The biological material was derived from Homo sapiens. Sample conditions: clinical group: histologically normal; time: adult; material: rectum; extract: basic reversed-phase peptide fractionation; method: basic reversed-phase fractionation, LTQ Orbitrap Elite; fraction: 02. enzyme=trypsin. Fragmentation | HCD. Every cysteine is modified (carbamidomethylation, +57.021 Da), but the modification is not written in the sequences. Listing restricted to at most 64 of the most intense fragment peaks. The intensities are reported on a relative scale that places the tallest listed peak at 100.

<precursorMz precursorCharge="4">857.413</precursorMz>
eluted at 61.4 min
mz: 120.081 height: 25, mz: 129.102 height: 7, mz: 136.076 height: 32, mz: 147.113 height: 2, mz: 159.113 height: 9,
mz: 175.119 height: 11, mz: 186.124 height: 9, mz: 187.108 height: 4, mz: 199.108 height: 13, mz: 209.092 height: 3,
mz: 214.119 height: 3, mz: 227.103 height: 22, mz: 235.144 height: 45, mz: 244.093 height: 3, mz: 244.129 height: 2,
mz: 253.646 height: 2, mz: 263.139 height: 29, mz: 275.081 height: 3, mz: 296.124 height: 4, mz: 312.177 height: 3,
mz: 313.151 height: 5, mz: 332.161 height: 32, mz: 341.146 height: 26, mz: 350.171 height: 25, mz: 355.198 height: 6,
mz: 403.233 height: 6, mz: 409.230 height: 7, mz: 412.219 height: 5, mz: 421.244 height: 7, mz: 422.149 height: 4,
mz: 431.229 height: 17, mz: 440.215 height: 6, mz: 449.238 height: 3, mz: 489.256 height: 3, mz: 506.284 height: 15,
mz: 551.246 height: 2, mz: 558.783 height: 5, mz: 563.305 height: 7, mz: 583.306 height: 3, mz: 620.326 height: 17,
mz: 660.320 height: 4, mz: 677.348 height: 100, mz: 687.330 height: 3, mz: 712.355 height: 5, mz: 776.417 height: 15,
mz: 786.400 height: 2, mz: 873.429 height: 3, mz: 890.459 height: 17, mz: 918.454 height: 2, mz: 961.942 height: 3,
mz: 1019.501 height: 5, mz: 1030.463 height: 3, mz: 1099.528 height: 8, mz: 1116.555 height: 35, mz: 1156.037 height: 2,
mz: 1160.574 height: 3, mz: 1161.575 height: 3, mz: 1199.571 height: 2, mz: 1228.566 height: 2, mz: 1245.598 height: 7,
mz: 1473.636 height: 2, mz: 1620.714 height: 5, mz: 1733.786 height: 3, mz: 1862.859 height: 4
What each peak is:
| m/z | ion |
|---|---|
| 175.119 | y1 |
| 312.177 | y2 |
| 409.230 | y3 |
| 506.284 | y4 |
| 253.646 | y4²⁺ |
| 563.305 | y5 |
| 620.326 | y6 |
| 677.348 | y7 |
| 776.417 | y8 |
| 890.459 | y9 |
| 1019.501 | y10 |
| 1116.555 | y11 |
| 558.783 | y11²⁺ |
| 1245.598 | y12 |
| 263.139 | b2 |
| 350.171 | b3 |
| 449.238 | b4 |
| 918.454 | b8 |
| 1160.574 | b10 |
| 1156.037 | b19²⁺ |
| 489.256 | y4-NH3 |
| 660.320 | y7-NH3 |
| 873.429 | y9-NH3 |
| 1099.528 | y11-NH3 |
| 1228.566 | y12-NH3 |
| 332.161 | b3-H2O |
| 431.229 | b4-H2O |
| 786.400 | b7-NH3 |
| 235.144 | a2 |
| 421.244 | a4 |
| 159.113 | int. VS-CO |
| 186.124 | int. NV-CO |
| 187.108 | int. VS |
| 199.108 | int. PE-CO |
| 209.092 | int. PE-H2O |
| 214.119 | int. NV |
| 227.103 | int. PE |
| 244.093 | int. EN |
| 244.129 | int. KD |
| 275.081 | int. CN |
| 341.146 | int. PEN |
| 355.198 | int. PEK |
| 422.149 | int. CNF |
| 440.215 | int. PENV |
| 583.306 | int. PEKDL |
| 712.355 | int. PEKDLE |
| 120.081 | imm(F) |
| 136.076 | imm(Y) |
| 1161.575 | b10 iso1 |
Top hit: YVSVPEKDLEKTEECNFLEPENVGGGPPHR (99%)
PTMs: only the fixed ones; Matched intensity: 92%; Bond coverage: 17 of 29; Protein match: Protein prune homolog 2 (PRUNE2, Q8WUY3); Residues: 1455-1484; Precursor neutral mass: 3425.623 Da